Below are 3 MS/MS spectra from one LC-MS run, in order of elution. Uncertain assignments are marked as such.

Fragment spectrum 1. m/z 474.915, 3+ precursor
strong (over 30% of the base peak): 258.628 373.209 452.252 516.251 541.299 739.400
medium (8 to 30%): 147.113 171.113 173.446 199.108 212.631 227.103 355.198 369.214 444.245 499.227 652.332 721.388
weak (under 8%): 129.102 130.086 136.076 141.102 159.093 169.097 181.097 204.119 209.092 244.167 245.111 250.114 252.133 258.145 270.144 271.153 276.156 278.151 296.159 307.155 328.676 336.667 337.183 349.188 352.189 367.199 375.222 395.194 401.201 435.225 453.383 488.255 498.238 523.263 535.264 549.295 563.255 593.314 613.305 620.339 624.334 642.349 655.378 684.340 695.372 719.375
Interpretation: (+27.99)-KEVMPAPTPAPEK, probability 0.75 or K(+27.99)EVMPAPTPAPEK, probability 0.05 or another sequence or form, probability 0.20
These differ only in where the modification sits.
Fragment assignments, taking the likeliest candidate:
m/z 129.102: a1
m/z 130.086: y1-NH3
m/z 141.102: int(PA-CO)
m/z 147.113: y1
m/z 169.097: int(PA)
m/z 171.113: int(PT-CO)
m/z 181.097: int(PT-H2O)
m/z 199.108: int(PT)
m/z 209.092: int(PE-H2O)
m/z 227.103: int(PE)
m/z 250.114: b4-NH3(2+)
m/z 252.133: int(APT-H2O)
m/z 258.145: a2
m/z 258.628: b4(2+)
m/z 270.144: int(APT)
m/z 271.153: y5(2+)
m/z 276.156: y2
m/z 278.151: int(PTP-H2O)
m/z 296.159: int(PTP)
m/z 307.155: b5(2+)
m/z 355.198: y3-H2O
m/z 367.199: b3-H2O
m/z 373.209: y3
m/z 395.194: int(PAPE)
m/z 444.245: y4
m/z 488.255: a4
m/z 498.238: b4-H2O
m/z 499.227: b4-NH3
m/z 516.251: b4
m/z 541.299: y5
m/z 613.305: b5
m/z 624.334: y6-H2O
m/z 642.349: y6
m/z 684.340: b6
m/z 721.388: y7-H2O
m/z 739.400: y7

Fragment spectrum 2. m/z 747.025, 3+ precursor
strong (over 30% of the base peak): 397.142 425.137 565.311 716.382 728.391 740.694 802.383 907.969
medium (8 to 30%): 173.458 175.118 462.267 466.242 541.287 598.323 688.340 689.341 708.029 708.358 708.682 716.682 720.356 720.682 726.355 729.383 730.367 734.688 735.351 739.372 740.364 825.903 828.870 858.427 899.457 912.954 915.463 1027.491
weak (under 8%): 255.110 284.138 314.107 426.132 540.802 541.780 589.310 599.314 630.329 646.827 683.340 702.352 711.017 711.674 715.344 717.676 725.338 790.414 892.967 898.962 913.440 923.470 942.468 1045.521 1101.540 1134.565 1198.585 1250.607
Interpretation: DREVAPAWRPNGSVDVQYR with an aluminium ion in place of three protons (+23.958 Da) (unlocalised), probability 0.40 or another sequence or form, probability 0.60
Fragment assignments:
m/z 175.118: y1
m/z 255.110: b2-NH3
m/z 397.142: a3
m/z 425.137: b3
m/z 466.242: y3
m/z 565.311: y4
m/z 708.682: y18(3+)
m/z 730.367: y12-NH3(2+)
m/z 828.870: b15-H2O(2+)
m/z 858.427: y15(2+)
m/z 898.962: y16-H2O(2+)
m/z 899.457: y16-NH3(2+)
m/z 907.969: y16(2+)
m/z 923.470: y8
m/z 1134.565: y10

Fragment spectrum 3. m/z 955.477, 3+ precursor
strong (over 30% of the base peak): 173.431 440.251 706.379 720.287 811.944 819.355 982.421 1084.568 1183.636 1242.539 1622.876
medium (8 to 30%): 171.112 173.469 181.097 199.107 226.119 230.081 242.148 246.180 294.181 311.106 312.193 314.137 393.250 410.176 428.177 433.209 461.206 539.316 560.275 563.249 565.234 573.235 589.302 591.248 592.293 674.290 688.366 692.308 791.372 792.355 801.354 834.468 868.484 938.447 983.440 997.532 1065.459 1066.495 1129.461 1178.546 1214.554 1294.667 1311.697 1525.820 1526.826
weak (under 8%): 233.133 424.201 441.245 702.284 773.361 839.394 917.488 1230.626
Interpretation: DSN(-17.03)KYEVYM(+15.99)LPTLQVSYKPTDFVK, probability 0.70 or another sequence or form, probability 0.30
Fragment assignments:
m/z 171.112: int(PT-CO)
m/z 181.097: int(PT-H2O)
m/z 199.107: int(PT)
m/z 226.119: int(N(-17.03)K)
m/z 242.148: int(LQ)
m/z 246.180: y2
m/z 294.181: int(LPT-H2O)
m/z 311.106: int(YM(+15.99))
m/z 312.193: int(LPT)
m/z 314.137: int(PTD)
m/z 393.250: y3
m/z 410.176: b7(2+)
m/z 428.177: b4
m/z 440.251: int(PTLQ)
m/z 461.206: int(PTDF)
m/z 539.316: int(PTLQV)
m/z 560.275: int(PTDFV)
m/z 563.249: a5
m/z 565.234: b9(2+)
m/z 573.235: b5-H2O
m/z 591.248: b5
m/z 592.293: y5-NH3
m/z 688.366: y6-H2O
m/z 702.284: b6-H2O
m/z 706.379: y6
m/z 720.287: b6
m/z 801.354: b7-H2O
m/z 811.944: y14(2+)
m/z 819.355: b7
m/z 834.468: y7
m/z 868.484: y15(2+)
m/z 982.421: b8
m/z 997.532: y8
m/z 1065.459: b9-CH4SO
m/z 1084.568: y9
m/z 1129.461: b9
m/z 1183.636: y10
m/z 1242.539: b10
m/z 1294.667: y11-NH3
m/z 1311.697: y11
m/z 1525.820: y13
m/z 1526.826: y13 M+1
m/z 1622.876: y14

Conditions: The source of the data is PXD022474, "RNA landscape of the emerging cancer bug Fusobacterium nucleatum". Origin (species): Fusobacterium nucleatum subsp. nucleatum ATCC 23726. Recorded for this sample: strain: ATCC 23726. The enzyme used for digestion was trypsin. Acquisition details: instrument Orbitrap Fusion, fragmentation HCD.